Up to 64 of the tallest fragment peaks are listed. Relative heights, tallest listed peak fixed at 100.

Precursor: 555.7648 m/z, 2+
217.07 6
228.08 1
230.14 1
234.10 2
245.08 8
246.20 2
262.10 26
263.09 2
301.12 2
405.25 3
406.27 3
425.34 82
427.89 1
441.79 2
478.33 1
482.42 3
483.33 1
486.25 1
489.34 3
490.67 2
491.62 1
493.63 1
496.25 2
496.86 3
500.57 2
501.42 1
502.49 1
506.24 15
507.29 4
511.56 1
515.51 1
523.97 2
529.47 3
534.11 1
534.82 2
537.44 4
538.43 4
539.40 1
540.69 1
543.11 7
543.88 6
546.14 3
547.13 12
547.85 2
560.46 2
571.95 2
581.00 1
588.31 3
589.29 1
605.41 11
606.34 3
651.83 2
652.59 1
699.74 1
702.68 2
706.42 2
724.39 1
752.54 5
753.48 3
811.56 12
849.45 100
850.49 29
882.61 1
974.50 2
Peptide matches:
  FNPFVTS[Formyl]DR, 80%
  something else, 20%
Peak assignments: 849.45 y7, 425.34 y7^2+, 850.49 y7 isotope, 262.10 b2, 506.24 y4 or b4, 547.13 parent-H2O^2+, 605.41 y5 or b5, 245.08 b2-NH3, 752.54 y6, 482.42 y8^2+, 405.25 y3, 753.48 y6 isotope

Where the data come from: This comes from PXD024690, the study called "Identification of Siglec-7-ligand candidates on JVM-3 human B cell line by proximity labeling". The biological material was derived from Homo sapiens. Sample conditions: strain: JVM-3; material: cells; treatment: Siglec-7(R124A)-Fc binding-deficient control bait; extract: streptavidin pull-down of proximity-biotinylated proteins. The proteins had been digested by trypsin. Instrument and fragmentation method: LTQ Orbitrap Elite, CID. Fragment masses are of low resolution, good to about 0.5 m/z.